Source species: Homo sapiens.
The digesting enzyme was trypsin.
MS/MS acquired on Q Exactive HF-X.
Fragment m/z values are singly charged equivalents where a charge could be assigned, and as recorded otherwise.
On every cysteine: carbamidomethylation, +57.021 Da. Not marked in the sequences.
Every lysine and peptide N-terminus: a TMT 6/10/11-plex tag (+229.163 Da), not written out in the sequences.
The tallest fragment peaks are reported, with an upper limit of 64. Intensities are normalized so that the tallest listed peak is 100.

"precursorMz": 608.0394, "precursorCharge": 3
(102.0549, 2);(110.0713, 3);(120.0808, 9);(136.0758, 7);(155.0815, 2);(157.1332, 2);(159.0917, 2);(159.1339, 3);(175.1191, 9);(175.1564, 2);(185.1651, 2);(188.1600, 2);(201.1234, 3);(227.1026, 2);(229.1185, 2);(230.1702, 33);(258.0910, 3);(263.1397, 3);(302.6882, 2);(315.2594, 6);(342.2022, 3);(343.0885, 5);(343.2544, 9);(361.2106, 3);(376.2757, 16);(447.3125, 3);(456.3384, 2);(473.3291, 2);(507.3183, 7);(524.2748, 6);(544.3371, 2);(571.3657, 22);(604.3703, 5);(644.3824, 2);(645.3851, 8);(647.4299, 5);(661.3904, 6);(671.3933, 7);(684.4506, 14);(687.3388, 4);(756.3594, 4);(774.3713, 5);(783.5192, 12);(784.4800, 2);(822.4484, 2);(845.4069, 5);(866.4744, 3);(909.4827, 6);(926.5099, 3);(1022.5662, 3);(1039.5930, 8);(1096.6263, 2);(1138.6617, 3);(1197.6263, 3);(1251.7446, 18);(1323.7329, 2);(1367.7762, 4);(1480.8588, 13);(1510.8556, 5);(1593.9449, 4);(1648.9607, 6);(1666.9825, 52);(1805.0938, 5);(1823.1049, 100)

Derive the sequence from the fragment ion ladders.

The precursor has m/z 608.0394 and charge 3+, which gives a neutral mass of 1821.096 Da.

The y ladder begins at 19.018 (water plus a proton) and is read from the C-terminus:
y1 175.1191: +156.1013 = R
y 926.5099: +751.3908 = residues not identified by this step
y 1039.5930: +113.0831 = L/I
y 1138.6617: +99.0687 = V
y 1251.7446: +113.0829 = L/I
Spacing between the final y ion and MH+: 570.36 = residues not identified by this step

b series, read from the N-terminus, starting from a proton (1.007):
b1 343.2544: +342.2471 = L/I with the terminal +229.16
b2 456.3384: +113.0840 = L/I
b3 571.3657: +115.0273 = D
b4 684.4506: +113.0849 = L/I
b5 783.5192: +99.0686 = V

The steps fix LLDLVL{751.3908}R, where a mass stands for residues that they leave open. L stands for leucine or isoleucine, which have the same mass.

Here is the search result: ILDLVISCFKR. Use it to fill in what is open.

- SC[Carbamidomethyl]FK[TMT6plex]: calculated 751.389, observed 751.3908
Peptide mass: 1821.095 Da (calculated).

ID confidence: near certain, 99%
Explained peaks: 175.1191 y1 +R; 926.5099 y5; 1039.5930 y6 +I; 1138.6617 y7 +V; 1251.7446 y8 +L; 343.2544 b1 +I; 456.3384 b2 +L; 571.3657 b3 +D; 684.4506 b4 +L; 783.5192 b5 +V; 822.4484 y4-NH3; 909.4827 y5-NH3; 1022.5662 y6-NH3; 315.2594 a1; 342.2022 internal LDL; 120.0808 F immonium; 230.1702 whole tag